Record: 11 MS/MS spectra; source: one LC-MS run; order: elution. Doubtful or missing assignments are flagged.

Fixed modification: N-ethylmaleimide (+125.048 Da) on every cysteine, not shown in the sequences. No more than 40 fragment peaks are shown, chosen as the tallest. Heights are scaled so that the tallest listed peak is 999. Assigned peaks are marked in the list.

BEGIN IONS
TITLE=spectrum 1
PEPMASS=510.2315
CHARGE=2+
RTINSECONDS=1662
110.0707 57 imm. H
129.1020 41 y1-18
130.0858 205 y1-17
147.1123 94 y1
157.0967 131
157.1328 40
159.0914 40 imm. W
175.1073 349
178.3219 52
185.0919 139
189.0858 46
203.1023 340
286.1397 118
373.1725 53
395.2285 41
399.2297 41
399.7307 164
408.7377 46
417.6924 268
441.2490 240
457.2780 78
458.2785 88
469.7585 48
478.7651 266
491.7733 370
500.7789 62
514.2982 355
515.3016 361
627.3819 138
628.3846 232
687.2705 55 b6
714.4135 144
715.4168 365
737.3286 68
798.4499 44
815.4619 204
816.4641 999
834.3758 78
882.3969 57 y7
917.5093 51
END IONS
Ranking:
- HYDGDVWK: moderate
Apparently also in the isolation window: TTTSLGPNVK (2+), giving 203.1023: b2, 457.2780: y4, 514.2982: y5, 627.3819: y6, 714.4135: y7, 815.4619: y8

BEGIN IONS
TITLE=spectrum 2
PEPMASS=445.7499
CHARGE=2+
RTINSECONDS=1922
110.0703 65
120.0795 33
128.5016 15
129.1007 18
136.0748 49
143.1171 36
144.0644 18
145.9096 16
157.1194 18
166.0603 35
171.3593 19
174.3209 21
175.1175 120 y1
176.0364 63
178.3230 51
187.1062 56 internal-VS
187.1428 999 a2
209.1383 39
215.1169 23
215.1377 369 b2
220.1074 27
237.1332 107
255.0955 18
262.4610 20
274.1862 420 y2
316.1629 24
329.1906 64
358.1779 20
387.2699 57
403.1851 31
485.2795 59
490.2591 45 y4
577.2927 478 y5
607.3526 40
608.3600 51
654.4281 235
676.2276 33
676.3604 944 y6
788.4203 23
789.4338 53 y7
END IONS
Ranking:
- TLVSTDVR: high
Molecular formula: C37H67N11O14 | Calculated monoisotopic mass: 889.4869 Da

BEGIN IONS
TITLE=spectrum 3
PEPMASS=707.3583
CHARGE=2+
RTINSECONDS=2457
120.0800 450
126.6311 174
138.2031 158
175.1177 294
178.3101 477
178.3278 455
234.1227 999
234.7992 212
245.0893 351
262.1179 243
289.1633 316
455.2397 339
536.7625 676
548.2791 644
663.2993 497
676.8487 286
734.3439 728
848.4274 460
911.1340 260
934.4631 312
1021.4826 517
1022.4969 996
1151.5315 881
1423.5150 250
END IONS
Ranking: unidentified

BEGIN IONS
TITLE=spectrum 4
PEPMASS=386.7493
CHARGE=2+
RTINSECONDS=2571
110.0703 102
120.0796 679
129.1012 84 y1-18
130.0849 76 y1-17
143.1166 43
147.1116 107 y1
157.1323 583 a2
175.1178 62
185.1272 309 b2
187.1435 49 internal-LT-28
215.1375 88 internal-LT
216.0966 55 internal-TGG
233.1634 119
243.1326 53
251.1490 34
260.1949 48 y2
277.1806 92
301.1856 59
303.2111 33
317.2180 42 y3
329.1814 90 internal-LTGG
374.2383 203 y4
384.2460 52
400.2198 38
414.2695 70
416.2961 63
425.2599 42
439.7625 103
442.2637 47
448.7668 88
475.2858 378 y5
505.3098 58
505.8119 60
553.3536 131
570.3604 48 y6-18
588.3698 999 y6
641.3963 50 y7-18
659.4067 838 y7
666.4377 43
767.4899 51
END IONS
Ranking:
- LALTGGIK: very high
Molecular formula: C35H65N9O10 | Calculated monoisotopic mass: 771.4854 Da

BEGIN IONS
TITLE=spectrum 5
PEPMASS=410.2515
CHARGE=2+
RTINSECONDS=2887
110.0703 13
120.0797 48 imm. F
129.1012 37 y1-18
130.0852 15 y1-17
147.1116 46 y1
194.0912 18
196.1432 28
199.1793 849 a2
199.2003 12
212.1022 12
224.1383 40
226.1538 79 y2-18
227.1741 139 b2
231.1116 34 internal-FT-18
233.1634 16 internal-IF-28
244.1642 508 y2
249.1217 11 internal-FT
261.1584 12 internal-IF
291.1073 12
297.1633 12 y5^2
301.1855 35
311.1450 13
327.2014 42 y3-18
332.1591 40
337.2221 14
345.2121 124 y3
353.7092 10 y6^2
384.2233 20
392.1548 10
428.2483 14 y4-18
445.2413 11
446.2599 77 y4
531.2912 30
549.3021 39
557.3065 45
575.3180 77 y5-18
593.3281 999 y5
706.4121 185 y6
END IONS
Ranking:
- LIFTTPK: very high
Molecular formula: C40H66N8O10 | Calculated monoisotopic mass: 818.4902 Da

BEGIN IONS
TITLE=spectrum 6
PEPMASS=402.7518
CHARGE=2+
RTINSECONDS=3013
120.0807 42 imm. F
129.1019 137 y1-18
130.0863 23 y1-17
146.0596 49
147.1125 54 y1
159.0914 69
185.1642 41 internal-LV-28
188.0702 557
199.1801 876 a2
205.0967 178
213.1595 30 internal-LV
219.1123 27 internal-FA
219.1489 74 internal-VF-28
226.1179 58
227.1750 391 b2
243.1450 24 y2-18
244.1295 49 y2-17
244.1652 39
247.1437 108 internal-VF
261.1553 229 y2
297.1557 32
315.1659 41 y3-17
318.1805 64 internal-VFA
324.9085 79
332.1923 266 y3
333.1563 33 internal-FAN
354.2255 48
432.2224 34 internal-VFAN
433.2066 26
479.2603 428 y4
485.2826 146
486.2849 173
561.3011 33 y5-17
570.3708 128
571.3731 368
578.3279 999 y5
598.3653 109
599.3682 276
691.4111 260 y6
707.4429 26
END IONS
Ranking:
- LLVFANK: very high
Molecular formula: C39H65N9O9 | Calculated monoisotopic mass: 803.4905 Da

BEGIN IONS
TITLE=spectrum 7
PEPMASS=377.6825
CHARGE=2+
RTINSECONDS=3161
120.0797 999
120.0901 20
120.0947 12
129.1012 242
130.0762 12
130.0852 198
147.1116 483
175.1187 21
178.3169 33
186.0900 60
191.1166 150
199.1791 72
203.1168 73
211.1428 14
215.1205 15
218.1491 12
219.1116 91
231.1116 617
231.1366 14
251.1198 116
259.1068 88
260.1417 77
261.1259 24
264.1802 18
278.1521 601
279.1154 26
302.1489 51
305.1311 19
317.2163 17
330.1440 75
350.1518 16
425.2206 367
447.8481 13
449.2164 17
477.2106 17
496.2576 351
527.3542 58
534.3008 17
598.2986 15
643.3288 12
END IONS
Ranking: no reliable match

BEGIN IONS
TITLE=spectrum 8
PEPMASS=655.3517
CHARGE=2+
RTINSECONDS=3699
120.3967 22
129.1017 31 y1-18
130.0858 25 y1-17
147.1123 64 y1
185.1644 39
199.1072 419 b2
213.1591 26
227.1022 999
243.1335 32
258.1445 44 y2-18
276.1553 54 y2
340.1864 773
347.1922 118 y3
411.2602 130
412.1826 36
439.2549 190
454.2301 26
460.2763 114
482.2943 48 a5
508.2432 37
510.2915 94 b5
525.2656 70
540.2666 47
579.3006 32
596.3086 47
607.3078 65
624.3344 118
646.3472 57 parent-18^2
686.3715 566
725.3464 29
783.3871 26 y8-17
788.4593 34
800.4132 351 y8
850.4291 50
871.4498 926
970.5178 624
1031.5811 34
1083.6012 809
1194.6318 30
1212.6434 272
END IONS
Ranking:
- TPTPLSPATPAEK: moderate

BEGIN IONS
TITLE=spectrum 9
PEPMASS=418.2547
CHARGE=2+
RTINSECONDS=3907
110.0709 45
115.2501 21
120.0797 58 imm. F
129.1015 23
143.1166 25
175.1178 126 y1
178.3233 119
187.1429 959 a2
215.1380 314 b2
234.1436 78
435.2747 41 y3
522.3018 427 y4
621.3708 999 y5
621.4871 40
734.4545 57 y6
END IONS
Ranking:
- TLVSLFR: high
- TLFSLVR: very low
Molecular formula: C39H66N10O10 | Calculated monoisotopic mass: 834.4963 Da

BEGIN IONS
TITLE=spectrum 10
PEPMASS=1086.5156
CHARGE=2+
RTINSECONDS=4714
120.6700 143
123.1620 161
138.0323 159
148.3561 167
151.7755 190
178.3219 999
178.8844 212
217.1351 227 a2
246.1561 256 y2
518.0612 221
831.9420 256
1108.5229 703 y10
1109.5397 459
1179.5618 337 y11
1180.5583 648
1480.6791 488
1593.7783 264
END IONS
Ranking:
- MLFSTLDNAADAELAAYEAR: low

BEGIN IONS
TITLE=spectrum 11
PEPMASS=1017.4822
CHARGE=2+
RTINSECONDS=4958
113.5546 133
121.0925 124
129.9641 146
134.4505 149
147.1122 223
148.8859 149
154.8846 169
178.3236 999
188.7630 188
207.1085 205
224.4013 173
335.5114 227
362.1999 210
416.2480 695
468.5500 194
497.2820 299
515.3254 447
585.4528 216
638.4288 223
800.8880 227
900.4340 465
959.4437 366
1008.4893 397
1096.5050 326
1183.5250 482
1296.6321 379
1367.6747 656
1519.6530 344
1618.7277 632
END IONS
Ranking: unknown

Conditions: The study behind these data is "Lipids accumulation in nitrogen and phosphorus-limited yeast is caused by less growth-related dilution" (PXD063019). Species listed for the study: Yarrowia lipolytica and Rhodotorula toruloides. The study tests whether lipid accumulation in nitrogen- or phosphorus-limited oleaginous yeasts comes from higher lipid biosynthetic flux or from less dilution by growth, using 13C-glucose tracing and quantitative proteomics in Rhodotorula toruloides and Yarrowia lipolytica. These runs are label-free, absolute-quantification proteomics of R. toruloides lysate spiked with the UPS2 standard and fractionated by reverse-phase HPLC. Sample conditions: strain: IFO0880; material: cells; method: label-free data-dependent acquisition, Orbitrap Fusion Lumos. Enzyme: trypsin. Tandem mass spectra were obtained by HCD.